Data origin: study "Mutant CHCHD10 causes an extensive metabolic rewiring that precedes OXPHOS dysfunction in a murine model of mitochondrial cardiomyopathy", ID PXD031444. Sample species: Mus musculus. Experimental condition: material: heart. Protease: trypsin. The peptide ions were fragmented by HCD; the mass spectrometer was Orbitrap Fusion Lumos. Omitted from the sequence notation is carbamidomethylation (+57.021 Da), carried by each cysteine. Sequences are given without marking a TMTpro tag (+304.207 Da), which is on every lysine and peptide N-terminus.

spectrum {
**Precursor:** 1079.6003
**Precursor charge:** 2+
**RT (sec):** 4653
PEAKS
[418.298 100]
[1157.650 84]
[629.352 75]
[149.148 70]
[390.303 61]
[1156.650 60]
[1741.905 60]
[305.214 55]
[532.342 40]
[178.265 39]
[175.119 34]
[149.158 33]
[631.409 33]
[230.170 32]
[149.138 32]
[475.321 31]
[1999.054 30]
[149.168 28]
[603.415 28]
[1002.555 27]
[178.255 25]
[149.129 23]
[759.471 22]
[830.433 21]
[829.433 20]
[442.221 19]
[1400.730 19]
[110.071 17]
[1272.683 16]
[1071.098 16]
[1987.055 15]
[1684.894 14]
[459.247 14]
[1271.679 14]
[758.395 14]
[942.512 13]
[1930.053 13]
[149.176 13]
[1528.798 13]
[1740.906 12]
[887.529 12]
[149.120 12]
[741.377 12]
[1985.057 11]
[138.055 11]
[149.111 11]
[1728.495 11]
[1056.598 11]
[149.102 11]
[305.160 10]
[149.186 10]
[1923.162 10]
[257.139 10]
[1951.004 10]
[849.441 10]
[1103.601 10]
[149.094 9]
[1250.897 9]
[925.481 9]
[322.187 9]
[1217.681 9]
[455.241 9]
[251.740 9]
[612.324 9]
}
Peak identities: 175.119 = y1 +R; 322.187 = y2 +F; 459.247 = y3 +H; 629.352 = y5 +GL; 758.395 = y6 +E; 829.433 = y7 +A; 942.512 = y8 +L; 1156.650 = y10 +TI; 1271.679 = y11 +D; 1740.906 = y16; 418.298 = b1 +I; 475.321 = b2 +G; 532.342 = b3 +G; 631.409 = b4 +V; 759.471 = b5 +Q; 887.529 = b6 +Q; 1002.555 = b7 +D; 1103.601 = b8 +T; 305.160 = y2-NH3; 442.221 = y3-NH3; 612.324 = y5-NH3; 925.481 = y8-NH3; 390.303 = a1; 603.415 = a4; 1071.098 = p-NH3^2; 455.241 = internal GLHF; 110.071 = immonium H; 305.214 = whole tag; 830.433 = y7 isotope; 1157.650 = y10 isotope; 1272.683 = y11 isotope
Putative IDs:
1. IGGVQQDTILAEGLHFR (99%)
Calculated mass: 2157.1867 Da; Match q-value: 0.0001; Protein: Prohibitin-2 (Phb2, O35129); Residues: 55-71; Observed mass: 2157.186 Da; Stretches of unproven order: G13-L14